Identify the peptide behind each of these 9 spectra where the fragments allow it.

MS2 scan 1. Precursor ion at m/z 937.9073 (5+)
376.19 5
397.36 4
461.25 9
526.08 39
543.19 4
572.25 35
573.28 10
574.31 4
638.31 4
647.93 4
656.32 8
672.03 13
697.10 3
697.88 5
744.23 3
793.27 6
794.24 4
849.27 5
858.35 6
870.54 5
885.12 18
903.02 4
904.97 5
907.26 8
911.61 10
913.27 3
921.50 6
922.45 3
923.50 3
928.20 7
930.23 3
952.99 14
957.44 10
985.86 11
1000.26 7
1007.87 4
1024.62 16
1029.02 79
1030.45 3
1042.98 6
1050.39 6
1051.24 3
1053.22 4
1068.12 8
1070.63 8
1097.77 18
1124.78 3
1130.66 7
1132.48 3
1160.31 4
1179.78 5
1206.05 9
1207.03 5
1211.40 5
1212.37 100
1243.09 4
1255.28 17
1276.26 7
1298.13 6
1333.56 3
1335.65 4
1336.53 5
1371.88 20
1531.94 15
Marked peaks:
376.19: y(1)
572.25: y(3)
744.23: y(5)
858.35: y(6)
957.44: y(7)
1335.65: y(20)^2
543.19: b(3)
656.32: b(4)
793.27: b(5)
397.36: b(5)^2
921.50: b(6)
461.25: b(6)^2
1050.39: b(7)
526.08: b(7)^2
647.93: b(9)^2
638.31: b(4)-18
885.12: y(20)-18^3 or y(20)-17^3
573.28: y(3) isotope
922.45: b(6) isotope
1051.24: b(7) isotope
Suggested sequence: [+229.1629]-IVTIHQEPFVYVK[+229.1629]PTMSDGTC[+57.0215]K[+229.1629]EEFTVNGDPVK[+229.1629] via the M+3 peak
Estimated confidence: highly likely, 95%
Other possibilities: none
Bonds covered: 12 of 32
Precursor neutral mass: 4684.500 Da (M+3 peak)

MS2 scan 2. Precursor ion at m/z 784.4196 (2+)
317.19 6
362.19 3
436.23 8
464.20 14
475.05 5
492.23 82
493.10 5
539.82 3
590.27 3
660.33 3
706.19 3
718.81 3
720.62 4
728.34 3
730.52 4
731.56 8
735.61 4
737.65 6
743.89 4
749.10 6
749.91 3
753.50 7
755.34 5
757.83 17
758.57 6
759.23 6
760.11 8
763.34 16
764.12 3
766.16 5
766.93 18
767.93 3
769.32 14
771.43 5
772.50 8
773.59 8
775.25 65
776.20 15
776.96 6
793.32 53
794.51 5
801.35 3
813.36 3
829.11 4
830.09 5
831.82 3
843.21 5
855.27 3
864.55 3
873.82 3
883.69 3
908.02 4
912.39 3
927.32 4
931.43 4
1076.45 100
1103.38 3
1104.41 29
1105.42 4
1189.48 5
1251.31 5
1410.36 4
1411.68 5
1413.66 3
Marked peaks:
492.23: y(4)
793.32: y(7)
1104.41: y(10)
317.19: b(1)
464.20: b(2)
660.33: b(4)
1076.45: b(8)
1189.48: b(9)
362.19: y(3)-17
590.27: y(5)-17
436.23: a(2)
493.10: y(4) isotope
794.51: y(7) isotope
1105.42: y(10) isotope
Suggested sequence: [+229.1629]-SFPVDSVDIGFR
Estimated confidence: almost certain, 99%
Other possibilities: none
Bonds covered: 6 of 11
Precursor neutral mass: 1566.825 Da

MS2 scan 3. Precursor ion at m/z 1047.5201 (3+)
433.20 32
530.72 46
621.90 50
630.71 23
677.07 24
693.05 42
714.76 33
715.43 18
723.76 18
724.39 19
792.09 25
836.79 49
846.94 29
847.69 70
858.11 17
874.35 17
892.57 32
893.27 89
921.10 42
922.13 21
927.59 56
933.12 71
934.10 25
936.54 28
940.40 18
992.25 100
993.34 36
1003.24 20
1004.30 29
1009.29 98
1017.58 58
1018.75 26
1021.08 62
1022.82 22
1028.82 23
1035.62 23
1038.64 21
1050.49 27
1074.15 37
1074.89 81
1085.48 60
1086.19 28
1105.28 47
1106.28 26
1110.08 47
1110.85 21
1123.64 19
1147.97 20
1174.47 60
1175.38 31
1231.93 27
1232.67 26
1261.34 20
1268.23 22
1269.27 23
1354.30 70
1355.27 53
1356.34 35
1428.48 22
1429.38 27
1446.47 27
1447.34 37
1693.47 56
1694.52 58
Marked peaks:
433.20: y(2)
677.07: y(4)
792.09: y(5)
921.10: y(6)
992.25: y(7)
1105.28: y(8)
1268.23: y(9)
1693.47: y(13)
847.69: y(13)^2
940.40: y(14)^2
1003.24: b(5)
530.72: b(6)^2
630.71: b(8)^2
1446.47: b(9)
723.76: b(9)^2
836.79: b(11)^2
893.27: b(12)^2
936.54: b(13)^2
1017.58: b(14)^2
1074.89: b(15)^2
1110.08: b(16)^2
1174.47: b(17)^2
1231.93: b(18)^2
1354.30: b(20)^2
1428.48: b(9)-18
922.13: y(6) isotope
993.34: y(7) isotope
1106.28: y(8) isotope
1694.52: y(13) isotope
Suggested sequence: [+229.1629]-YYFYHGLSWPQLSYIAEDEDGK[+229.1629] via the M+1 peak
Estimated confidence: almost certain, 99%
Other possibilities: none
Bonds covered: 13 of 21
Precursor neutral mass: 3139.538 Da (M+1 peak)

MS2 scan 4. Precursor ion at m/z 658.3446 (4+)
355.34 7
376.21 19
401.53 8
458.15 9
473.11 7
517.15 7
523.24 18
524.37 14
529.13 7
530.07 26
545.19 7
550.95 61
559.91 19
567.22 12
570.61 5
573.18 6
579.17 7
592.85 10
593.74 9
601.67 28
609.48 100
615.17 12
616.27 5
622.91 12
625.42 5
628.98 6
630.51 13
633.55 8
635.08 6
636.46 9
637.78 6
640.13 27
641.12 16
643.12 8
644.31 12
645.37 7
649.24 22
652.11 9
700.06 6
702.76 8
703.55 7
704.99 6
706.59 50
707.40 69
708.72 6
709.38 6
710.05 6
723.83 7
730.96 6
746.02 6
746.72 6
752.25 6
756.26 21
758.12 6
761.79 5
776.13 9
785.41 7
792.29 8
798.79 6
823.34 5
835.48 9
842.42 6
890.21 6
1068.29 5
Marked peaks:
376.21: y(1)
523.24: y(2)
709.38: y(3)
592.85: y(7)^2
706.59: y(9)^2
756.26: y(10)^2
835.48: y(12)^2
559.91: b(9)^2
609.48: b(10)^2
550.95: b(9)-18^2
Suggested sequence: [+229.1629]-GILSC[+57.0215]EASAVPMAEFQWFK[+229.1629] via the M+1 peak
Estimated confidence: highly likely, 90%
Other possibilities: none
Bonds covered: 7 of 18
Precursor neutral mass: 2629.349 Da (M+1 peak)

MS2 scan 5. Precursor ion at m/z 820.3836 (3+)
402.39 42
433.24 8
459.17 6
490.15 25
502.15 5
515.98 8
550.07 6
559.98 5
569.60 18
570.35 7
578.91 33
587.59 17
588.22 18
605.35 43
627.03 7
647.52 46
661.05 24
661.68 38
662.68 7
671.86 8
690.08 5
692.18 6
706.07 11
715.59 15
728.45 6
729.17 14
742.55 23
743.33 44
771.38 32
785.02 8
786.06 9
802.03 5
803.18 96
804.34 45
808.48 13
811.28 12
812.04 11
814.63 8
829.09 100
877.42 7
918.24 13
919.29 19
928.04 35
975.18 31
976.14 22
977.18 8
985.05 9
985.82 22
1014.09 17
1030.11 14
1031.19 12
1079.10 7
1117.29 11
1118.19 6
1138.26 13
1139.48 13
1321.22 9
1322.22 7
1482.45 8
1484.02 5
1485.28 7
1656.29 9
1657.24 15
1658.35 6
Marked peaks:
433.24: y(2)
490.15: y(3)
605.35: y(4)
706.07: y(5)
803.18: y(6)
402.39: y(6)^2
918.24: y(7)
975.18: y(8)
1138.26: y(9)
569.60: y(9)^2
671.86: y(11)^2
715.59: y(12)^2
459.17: b(5)^2
1030.11: b(6)
515.98: b(6)^2
1117.29: b(7)
587.59: b(8)^2
1321.22: b(9)
661.68: b(9)^2
743.33: b(10)^2
771.38: b(11)^2
1656.29: b(12)
829.09: b(12)^2
877.42: b(13)^2
928.04: b(14)^2
985.82: b(15)^2
1014.09: b(16)^2
729.17: a(4)
804.34: y(6) isotope
976.14: y(8) isotope
1118.19: b(7) isotope
1322.22: b(9) isotope
Suggested sequence: [+229.1629]-HC[+57.0215]ETC[+57.0215]ISGFYGDPTN[+0.9840]GGK[+229.1629]
Estimated confidence: almost certain, 98%
Other possibilities: none
Bonds covered: 12 of 17
Precursor neutral mass: 2458.129 Da

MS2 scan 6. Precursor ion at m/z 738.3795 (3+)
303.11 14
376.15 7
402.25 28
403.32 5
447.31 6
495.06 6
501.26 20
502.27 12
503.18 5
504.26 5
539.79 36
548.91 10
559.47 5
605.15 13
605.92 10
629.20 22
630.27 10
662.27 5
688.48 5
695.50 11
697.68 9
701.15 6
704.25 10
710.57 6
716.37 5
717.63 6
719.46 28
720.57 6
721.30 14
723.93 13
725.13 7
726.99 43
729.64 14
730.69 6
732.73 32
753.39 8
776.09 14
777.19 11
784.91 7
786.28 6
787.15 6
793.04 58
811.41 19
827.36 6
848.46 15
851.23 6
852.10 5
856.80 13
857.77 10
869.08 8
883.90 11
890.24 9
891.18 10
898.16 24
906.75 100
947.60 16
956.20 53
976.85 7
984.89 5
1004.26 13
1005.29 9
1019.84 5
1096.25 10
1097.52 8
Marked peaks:
303.11: y(2)
402.25: y(3)
501.26: y(4)
629.20: y(5)
890.24: y(7)
1004.26: y(8)
559.47: y(9)^2
704.25: b(4)
851.23: b(5)
1096.25: b(8)
548.91: b(8)^2
605.15: b(9)^2
662.27: b(10)^2
719.46: b(11)^2
793.04: b(12)^2
856.80: b(13)^2
906.75: b(14)^2
956.20: b(15)^2
1019.84: b(16)^2
539.79: b(8)-18^2
403.32: y(3) isotope
630.27: y(5) isotope
1005.29: y(8) isotope
Suggested sequence: [+229.1629]-LMN[+0.9840]DFSSALNNFQVVQR
Estimated confidence: highly likely, 90%
Other possibilities: none
Bonds covered: 11 of 16
Precursor neutral mass: 2212.117 Da

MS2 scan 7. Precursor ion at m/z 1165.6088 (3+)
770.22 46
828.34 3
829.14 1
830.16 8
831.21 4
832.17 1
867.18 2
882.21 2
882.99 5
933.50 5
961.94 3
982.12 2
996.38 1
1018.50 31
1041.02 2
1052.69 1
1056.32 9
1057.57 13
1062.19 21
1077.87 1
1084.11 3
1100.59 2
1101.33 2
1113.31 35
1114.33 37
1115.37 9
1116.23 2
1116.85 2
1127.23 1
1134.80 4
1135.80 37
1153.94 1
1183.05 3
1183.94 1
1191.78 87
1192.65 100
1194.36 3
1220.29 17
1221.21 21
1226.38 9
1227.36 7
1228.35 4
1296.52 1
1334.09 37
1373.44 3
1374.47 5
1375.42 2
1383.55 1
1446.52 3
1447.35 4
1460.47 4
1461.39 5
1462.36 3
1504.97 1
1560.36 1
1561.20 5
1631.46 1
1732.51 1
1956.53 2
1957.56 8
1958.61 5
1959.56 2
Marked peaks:
830.16: y(7)
1056.32: y(9)
1113.31: y(10)
1226.38: y(11)
1373.44: y(12)
1460.47: y(13)
1334.09: y(25)^2
828.34: b(5)
770.22: b(12)^2
1018.50: b(17)^2
1191.78: b(20)^2
1220.29: b(21)^2
829.14: b(5) isotope
831.21: y(7) isotope
1227.36: y(11) isotope
Suggested sequence: [+229.1629]-IQDEIPALSVSRPQTGLSFLGPEPEDLEDL
Estimated confidence: almost certain, 99%
Other possibilities: none
Bonds covered: 8 of 29
Precursor neutral mass: 3493.805 Da

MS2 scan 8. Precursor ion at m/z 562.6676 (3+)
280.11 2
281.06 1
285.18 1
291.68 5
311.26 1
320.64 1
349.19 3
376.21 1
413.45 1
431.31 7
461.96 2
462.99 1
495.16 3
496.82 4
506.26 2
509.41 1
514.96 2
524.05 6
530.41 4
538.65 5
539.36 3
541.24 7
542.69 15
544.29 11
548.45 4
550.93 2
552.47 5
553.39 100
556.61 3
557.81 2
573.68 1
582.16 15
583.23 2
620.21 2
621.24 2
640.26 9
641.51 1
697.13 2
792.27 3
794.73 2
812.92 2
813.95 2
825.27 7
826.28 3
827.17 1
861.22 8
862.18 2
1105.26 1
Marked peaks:
582.16: y(6)
291.68: y(6)^2
861.22: y(9)
431.31: y(9)^2
495.16: y(10)^2
541.24: b(3)
640.26: b(4)
697.13: b(5)
825.27: b(6)
544.29: b(9)-18^2 or b(9)-17^2
556.61: precursor-18^3
583.23: y(6) isotope
826.28: b(6) isotope
862.18: y(9) isotope
Suggested sequence: [+229.1629]-TPIVGQPS[-18.0106]IPGGPVR
Estimated confidence: about even, 40%
Other possibilities: none
Precursor neutral mass: 1684.981 Da

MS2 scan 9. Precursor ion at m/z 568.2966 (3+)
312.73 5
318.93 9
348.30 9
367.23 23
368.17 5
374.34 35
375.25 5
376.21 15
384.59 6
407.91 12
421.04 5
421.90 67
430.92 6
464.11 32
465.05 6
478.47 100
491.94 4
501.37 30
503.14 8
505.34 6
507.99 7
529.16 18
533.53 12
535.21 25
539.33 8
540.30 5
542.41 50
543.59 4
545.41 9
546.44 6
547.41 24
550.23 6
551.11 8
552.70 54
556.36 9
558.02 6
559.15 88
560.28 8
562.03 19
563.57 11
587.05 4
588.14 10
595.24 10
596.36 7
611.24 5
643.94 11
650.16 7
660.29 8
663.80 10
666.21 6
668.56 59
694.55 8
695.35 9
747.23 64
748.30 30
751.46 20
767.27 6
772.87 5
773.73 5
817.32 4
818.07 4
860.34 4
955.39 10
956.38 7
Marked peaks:
503.14: y(5)
650.16: y(6)
747.23: y(7)
374.34: y(7)^2
860.34: y(8)
430.92: y(8)^2
668.56: y(12)^2
367.23: b(1)
464.11: b(2)
695.35: b(4)
348.30: b(4)^2
955.39: b(6)
478.47: b(6)^2
643.94: b(9)^2
562.03: precursor-18^3
368.17: b(1) isotope
465.05: b(2) isotope
748.30: y(7) isotope
956.38: b(6) isotope
Suggested sequence: [+229.1629]-HPC[+57.0215]AFLPFSSGPR via the M+1 peak
Estimated confidence: almost certain, 99%
Other possibilities: none
Bonds covered: 8 of 12
Precursor neutral mass: 1701.868 Da (M+1 peak)

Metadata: The sample was prepared from Mus musculus. Lysates acetone precipitated, reduced, alkylated, trypsin digested, TMT labelled and mixed, high pH reversed-phase fractionated into 24 concatenated fractions; nanoLC C18 on Orbitrap Fusion Lumos in SPS-MS3 mode. The proteins were cleaved with trypsin. The spectra were recorded with CID fragmentation. MS2 resolution: low (0.5 m/z tolerance).